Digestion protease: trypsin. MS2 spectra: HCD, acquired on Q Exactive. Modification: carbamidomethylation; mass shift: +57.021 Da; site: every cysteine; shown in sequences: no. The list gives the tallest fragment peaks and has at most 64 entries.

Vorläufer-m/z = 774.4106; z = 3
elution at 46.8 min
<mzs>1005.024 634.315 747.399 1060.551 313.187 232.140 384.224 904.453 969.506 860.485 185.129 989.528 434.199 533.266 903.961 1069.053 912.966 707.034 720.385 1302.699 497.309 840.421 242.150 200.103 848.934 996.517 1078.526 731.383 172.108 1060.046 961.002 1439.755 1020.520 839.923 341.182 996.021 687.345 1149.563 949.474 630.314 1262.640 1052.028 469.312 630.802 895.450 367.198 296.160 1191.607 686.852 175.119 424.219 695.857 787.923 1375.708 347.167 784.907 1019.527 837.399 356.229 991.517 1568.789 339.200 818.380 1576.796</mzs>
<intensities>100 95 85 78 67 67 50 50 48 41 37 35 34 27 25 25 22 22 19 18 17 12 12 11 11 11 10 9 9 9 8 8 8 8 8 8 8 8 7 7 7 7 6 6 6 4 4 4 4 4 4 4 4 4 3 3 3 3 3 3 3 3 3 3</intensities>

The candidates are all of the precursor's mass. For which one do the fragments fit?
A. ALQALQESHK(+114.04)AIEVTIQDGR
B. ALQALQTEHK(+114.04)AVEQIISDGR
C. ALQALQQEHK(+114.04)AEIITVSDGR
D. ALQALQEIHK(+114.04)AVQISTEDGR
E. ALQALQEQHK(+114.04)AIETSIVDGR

C

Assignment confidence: high, 99%
Fragment assignments: 172.11 [internal-QA-CO] | 175.12 [y1] | 185.13 [b2] | 200.10 [internal-QA] | 232.14 [y2] | 242.15 [internal-LQ] | 296.16 [b3-NH3] | 313.19 [b3] | 347.17 [y3] | 356.23 [a4] | 367.20 [b4-NH3] | 384.22 [b4] | 434.20 [y4] | 469.31 [a5] | 497.31 [b5] | 533.27 [y5] | 634.32 [y6] | 720.39 [y12²⁺] | 731.38 [b12²⁺] | 747.40 [y7] | 784.91 [y13²⁺] | 787.92 [b13²⁺] | 839.92 [y14-H2O²⁺] | 840.42 [y14-NH3²⁺] | 848.93 [y14²⁺] | 860.49 [y8] | 903.96 [y15-H2O²⁺] | 904.45 [y15-NH3²⁺] | 912.97 [y15²⁺] | 969.51 [y16²⁺] | 989.53 [y9] | 996.02 [y17-H2O²⁺] | 996.52 [y17-NH3²⁺] | 1005.02 [y17²⁺] | 1019.53 [b9] | 1060.05 [y18-H2O²⁺] | 1069.05 [y18²⁺] | 1302.70 [y11] | 1439.76 [y12] | 1568.79 [y13]